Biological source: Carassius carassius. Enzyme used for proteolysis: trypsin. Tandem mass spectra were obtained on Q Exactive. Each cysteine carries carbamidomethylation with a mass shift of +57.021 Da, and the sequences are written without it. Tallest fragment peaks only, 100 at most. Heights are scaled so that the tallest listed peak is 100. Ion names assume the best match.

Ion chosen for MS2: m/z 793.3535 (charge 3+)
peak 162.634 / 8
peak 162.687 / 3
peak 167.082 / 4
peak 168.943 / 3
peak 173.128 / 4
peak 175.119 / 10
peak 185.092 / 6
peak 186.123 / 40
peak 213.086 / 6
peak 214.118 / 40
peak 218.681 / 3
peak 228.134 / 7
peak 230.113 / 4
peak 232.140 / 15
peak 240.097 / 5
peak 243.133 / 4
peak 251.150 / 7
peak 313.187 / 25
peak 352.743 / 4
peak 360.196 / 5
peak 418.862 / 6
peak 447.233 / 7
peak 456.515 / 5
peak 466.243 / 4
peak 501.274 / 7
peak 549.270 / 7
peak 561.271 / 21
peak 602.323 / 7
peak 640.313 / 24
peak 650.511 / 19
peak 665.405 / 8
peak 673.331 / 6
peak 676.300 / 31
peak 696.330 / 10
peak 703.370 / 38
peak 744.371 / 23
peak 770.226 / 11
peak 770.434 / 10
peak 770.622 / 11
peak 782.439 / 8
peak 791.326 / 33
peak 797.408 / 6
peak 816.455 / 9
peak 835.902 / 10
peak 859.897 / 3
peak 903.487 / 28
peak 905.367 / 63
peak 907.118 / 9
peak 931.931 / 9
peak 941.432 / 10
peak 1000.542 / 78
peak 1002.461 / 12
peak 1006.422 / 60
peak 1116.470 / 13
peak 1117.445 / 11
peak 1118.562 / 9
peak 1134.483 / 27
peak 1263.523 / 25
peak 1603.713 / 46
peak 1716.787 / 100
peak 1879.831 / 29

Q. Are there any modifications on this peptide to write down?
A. No, none to report.

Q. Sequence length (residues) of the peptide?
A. 21 residues.

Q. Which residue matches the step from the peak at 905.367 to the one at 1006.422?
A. With a residue mass of 101.048, threonine (T) matches the gap of 101.055.

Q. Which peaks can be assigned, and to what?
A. 175.119 = y1 | 232.140 = y2 | 360.196 = y3 | 447.233 = y4 | 561.271 = y5 | 676.300 = y6 | 791.326 = y7 | 905.367 = y8 | 1006.422 = y9 | 1134.483 = y10 | 1263.523 = y11 | 214.118 = b2 | 313.187 = b3 | 673.331 = b6 | 744.371 = b7 | 1002.461 = b9 | 1116.470 = y10-H2O | 1117.445 = y10-NH3 | 186.123 = a2 | 228.134 = internal-VQ | 230.113 = internal-QT | 243.133 = internal-EL

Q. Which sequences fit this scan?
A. NVVQMTAEELEQTNDDNSQGR
Posterior probability: 99%

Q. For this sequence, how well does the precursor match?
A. Theoretical m/z 793.3557; mass error -2.7 ppm.

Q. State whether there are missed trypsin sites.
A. Zero.

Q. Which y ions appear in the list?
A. y1, y2, y3, y4, y5, y6, y7, y8, y9, y10 and y11.